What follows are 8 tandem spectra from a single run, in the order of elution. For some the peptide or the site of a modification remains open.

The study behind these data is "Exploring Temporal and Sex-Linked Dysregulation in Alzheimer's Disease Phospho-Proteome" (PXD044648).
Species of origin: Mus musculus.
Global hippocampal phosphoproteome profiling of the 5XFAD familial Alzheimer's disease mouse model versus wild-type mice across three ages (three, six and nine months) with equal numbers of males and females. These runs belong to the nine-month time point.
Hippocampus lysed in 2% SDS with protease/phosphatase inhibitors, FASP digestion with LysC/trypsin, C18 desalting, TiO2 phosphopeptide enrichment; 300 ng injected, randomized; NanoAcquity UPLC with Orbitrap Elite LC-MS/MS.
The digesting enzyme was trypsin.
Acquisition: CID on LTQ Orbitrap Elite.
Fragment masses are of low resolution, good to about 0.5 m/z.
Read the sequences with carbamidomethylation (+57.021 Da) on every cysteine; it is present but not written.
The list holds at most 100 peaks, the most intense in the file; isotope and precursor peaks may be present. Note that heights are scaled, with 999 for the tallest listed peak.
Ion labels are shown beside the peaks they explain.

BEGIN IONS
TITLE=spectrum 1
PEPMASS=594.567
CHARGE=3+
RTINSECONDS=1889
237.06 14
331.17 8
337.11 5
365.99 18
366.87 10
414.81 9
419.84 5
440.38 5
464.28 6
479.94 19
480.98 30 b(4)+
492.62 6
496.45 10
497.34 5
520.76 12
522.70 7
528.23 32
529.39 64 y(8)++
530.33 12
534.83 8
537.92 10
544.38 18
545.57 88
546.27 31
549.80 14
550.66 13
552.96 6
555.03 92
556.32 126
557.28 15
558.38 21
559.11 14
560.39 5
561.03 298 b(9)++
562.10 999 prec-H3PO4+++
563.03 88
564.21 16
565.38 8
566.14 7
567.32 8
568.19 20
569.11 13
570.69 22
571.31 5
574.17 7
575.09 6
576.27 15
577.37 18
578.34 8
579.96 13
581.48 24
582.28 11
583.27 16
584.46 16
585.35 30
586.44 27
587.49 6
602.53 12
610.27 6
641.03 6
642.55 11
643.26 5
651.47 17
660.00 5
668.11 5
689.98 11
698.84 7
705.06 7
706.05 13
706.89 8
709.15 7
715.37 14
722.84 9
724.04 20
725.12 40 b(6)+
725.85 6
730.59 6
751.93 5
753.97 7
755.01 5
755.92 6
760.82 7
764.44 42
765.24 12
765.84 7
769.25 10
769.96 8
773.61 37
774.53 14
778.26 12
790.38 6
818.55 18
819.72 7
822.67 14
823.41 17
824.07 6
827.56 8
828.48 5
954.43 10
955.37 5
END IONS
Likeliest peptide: HVEDEDNDS(ph)KEQEK, almost certain, 99%
Calculated monoisotopic mass: 1780.6789 Da | Cleavages seen: 3 of 13 | Measured neutral mass: 1780.679 Da

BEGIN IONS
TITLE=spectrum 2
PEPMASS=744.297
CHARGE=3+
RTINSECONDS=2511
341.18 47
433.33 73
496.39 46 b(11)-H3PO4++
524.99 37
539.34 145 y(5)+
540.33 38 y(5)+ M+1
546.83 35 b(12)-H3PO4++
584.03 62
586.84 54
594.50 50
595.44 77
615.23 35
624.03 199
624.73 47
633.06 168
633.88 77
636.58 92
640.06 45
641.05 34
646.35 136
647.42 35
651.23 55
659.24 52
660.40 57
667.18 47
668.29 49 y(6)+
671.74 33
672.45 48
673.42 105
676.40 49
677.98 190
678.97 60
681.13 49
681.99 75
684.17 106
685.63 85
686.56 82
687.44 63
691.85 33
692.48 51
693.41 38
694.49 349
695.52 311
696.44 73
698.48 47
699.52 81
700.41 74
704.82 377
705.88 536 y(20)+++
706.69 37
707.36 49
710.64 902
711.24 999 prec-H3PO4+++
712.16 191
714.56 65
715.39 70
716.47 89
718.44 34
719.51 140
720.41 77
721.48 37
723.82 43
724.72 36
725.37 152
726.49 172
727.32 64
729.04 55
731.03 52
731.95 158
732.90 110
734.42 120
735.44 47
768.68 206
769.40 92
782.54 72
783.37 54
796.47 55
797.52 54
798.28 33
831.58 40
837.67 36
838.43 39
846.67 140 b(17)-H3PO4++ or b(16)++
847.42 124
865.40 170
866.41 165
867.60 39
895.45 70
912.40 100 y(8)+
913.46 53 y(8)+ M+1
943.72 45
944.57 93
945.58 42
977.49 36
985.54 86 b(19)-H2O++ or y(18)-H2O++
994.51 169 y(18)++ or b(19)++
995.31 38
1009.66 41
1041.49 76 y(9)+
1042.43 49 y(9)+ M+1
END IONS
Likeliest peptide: DGAHSGDPNS(ph)ATEEDEPPTPK, more likely than not, 75%; DGAHSGDPNSAT(ph)EEDEPPTPK, less likely, 15%
Localization is not certain.
Measured neutral mass: 2229.869 Da

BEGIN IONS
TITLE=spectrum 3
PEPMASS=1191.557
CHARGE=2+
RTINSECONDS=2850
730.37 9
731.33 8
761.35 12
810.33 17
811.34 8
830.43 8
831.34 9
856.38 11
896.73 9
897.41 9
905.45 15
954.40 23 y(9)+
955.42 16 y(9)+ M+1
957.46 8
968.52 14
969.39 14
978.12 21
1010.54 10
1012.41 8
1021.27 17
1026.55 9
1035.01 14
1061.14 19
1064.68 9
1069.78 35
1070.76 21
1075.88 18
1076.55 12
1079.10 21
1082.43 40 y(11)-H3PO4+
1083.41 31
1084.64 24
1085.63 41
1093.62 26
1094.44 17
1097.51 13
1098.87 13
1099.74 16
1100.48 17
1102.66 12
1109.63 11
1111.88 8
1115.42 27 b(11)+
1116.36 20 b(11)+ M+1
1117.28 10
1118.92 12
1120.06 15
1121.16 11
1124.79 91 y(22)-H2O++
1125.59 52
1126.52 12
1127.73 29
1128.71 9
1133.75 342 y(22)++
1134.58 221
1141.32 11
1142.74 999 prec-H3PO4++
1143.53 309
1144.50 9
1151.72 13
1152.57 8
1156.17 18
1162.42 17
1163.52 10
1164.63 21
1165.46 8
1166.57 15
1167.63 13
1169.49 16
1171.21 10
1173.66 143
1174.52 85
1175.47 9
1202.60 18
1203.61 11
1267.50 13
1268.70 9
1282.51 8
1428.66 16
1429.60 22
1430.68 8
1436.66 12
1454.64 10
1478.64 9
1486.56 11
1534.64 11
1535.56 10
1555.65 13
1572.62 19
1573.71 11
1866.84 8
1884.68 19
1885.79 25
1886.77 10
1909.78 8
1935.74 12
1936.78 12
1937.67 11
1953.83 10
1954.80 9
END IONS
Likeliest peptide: DKTESVTSGPLSPEGSPSKS(ph)PSK, more likely than not, 65%; DKTESVTSGPLSPEGSPSKSPS(ph)K, less likely, 25%; DKTESVTSGPLSPEGSPS(ph)KSPSK, less likely, 5%
Localization is not certain.
Measured neutral mass: 2381.099 Da

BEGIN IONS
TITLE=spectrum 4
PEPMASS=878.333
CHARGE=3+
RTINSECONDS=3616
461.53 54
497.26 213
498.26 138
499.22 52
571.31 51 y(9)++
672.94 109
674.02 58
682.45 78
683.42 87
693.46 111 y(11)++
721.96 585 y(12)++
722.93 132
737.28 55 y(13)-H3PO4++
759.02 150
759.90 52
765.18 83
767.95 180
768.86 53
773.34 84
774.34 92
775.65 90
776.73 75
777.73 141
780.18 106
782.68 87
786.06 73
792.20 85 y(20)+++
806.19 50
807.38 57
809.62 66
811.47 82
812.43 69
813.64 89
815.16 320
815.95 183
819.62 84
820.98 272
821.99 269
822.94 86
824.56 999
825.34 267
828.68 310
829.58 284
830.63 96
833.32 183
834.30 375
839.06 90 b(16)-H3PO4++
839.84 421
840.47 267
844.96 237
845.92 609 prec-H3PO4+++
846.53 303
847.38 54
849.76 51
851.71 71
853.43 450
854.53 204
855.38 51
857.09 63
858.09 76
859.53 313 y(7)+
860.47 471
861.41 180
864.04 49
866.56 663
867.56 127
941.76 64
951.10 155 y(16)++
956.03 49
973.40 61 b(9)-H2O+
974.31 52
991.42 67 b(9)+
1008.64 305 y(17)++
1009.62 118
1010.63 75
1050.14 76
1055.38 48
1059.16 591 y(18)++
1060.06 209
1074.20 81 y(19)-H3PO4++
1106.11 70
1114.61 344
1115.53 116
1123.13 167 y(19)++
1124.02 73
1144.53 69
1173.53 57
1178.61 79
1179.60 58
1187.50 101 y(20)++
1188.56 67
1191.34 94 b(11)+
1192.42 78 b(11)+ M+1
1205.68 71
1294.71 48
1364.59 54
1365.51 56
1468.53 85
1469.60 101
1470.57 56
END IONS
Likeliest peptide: DGSEQTDEEAEGPFS(ph)DDEMVTHK, more likely than not, 80%; DGSEQTDEEAEGPFSDDEMVT(ph)HK, less likely, 20%
Localization is not certain.
Measured neutral mass: 2631.977 Da

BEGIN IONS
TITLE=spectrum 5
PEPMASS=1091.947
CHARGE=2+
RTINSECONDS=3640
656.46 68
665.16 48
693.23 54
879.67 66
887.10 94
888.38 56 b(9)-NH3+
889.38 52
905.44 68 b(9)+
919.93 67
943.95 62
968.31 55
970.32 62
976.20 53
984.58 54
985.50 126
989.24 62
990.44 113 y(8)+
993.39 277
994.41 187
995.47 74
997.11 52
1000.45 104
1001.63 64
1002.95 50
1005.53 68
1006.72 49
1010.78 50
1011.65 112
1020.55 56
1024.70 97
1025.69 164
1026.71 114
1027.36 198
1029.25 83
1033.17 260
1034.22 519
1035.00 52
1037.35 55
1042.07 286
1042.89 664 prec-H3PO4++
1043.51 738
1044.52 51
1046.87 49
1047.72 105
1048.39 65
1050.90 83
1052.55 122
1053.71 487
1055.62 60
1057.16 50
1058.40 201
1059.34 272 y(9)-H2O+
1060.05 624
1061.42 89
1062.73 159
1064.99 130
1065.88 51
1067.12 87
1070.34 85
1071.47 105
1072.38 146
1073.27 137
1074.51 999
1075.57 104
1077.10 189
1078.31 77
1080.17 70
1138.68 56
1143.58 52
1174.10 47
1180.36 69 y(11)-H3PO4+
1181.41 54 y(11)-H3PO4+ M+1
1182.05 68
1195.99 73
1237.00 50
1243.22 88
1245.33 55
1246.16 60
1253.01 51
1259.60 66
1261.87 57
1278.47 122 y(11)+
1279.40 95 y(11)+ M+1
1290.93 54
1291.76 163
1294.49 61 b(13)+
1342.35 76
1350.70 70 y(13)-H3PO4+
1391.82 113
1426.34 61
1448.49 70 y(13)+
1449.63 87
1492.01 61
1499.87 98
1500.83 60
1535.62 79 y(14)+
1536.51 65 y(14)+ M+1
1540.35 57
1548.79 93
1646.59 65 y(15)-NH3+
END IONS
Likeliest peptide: GDM(ox)ISQSGLSNSTES(ph)LDSMK, about even, 60%; GDM(ox)ISQSGLSNSTESLDS(ph)MK, less likely, 20%
Localization is not certain.
Measured neutral mass: 2181.879 Da

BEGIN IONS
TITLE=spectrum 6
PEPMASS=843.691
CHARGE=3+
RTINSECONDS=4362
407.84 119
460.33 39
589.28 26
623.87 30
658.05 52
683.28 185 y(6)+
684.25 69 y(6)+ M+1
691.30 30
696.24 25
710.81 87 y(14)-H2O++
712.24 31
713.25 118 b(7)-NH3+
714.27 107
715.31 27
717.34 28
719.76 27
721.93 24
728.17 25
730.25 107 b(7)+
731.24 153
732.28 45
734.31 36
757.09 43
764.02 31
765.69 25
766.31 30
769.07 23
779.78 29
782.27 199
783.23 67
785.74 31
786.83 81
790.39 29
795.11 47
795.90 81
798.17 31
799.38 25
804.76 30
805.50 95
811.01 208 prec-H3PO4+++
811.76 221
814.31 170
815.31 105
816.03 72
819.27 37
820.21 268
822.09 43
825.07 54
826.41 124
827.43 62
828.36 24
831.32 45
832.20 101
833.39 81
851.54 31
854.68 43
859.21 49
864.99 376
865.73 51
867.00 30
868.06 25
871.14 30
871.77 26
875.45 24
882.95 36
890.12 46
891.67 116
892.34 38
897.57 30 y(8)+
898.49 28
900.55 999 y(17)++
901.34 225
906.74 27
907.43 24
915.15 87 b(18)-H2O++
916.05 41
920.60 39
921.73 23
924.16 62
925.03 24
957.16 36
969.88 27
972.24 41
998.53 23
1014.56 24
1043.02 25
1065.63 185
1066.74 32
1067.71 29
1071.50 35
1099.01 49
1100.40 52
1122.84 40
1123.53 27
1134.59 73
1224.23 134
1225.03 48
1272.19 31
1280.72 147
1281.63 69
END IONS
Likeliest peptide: ENGSDNLPPS(ph)PGSGDQTLPDHAPF, highly likely, 85%
Calculated monoisotopic mass: 2528.0493 Da | Cleavages seen: 3 of 23 | Measured neutral mass: 2528.051 Da

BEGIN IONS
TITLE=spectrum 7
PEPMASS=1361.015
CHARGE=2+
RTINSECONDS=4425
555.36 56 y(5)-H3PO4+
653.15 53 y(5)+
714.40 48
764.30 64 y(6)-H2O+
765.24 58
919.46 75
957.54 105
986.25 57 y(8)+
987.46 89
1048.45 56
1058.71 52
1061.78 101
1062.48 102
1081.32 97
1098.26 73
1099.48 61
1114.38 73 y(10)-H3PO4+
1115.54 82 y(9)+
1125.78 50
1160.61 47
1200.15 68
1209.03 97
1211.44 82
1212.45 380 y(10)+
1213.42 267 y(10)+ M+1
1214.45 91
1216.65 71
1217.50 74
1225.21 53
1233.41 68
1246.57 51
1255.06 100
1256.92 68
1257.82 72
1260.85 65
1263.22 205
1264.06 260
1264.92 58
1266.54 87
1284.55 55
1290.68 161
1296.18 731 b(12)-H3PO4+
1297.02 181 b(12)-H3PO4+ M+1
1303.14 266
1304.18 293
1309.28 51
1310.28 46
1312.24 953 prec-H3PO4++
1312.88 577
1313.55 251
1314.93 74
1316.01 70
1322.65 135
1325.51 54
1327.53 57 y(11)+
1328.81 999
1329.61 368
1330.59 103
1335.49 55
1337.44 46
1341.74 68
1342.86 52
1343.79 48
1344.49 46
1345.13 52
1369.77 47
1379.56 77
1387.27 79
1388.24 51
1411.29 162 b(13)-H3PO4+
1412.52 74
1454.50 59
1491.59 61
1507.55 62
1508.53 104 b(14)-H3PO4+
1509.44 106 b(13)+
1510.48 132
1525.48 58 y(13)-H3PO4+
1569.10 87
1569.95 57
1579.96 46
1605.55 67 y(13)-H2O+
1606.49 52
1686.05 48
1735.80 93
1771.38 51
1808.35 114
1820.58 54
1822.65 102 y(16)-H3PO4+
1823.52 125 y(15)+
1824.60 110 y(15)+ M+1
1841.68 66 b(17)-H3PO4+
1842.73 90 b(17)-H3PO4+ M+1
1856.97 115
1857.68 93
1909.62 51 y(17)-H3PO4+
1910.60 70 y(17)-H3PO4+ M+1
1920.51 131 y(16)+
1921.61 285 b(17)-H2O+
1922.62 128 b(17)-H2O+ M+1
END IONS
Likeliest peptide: SSCSEYSPSIES(ph)DPEGFEIS(ph)PEK, about even, 40%; SSCSEYS(ph)PSIESDPEGFEIS(ph)PEK, less likely, 20%; SSCSEYSPS(ph)IESDPEGFEIS(ph)PEK, less likely, 20%; S(ph)SCSEYSPSIESDPEGFEIS(ph)PEK, less likely, 10%
Localization is not certain.
Measured neutral mass: 2720.015 Da

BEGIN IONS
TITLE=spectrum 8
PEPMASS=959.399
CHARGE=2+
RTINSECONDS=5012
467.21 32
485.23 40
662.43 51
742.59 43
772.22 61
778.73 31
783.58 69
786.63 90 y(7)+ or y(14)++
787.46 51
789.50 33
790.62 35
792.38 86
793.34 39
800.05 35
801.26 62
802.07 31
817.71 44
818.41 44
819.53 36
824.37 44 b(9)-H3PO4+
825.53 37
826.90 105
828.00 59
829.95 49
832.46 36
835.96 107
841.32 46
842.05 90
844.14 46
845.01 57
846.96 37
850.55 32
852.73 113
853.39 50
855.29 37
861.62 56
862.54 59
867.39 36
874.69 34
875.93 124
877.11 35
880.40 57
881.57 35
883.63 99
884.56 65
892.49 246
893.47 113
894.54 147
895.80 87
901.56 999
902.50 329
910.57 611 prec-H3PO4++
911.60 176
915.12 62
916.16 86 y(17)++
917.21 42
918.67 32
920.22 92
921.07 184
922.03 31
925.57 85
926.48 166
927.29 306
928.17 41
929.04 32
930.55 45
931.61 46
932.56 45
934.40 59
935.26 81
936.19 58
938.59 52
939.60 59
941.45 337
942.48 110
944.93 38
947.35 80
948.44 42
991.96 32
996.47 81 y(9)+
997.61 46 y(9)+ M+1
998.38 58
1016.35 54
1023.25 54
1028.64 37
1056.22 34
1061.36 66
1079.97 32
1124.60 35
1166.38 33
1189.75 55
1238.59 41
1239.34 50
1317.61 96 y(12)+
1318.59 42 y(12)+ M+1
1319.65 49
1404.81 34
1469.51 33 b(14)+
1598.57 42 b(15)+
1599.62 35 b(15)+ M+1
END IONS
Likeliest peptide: SATSSS(ph)PGS(ph)PIHSLETSL, less likely, 35%; SATSS(ph)SPGS(ph)PIHSLETSL, less likely, 15%; SATS(ph)SSPGS(ph)PIHSLETSL, less likely, 15%; SATSS(ph)SPGSPLHS(ph)LETSL, less likely, 10%
Measured neutral mass: 1916.783 Da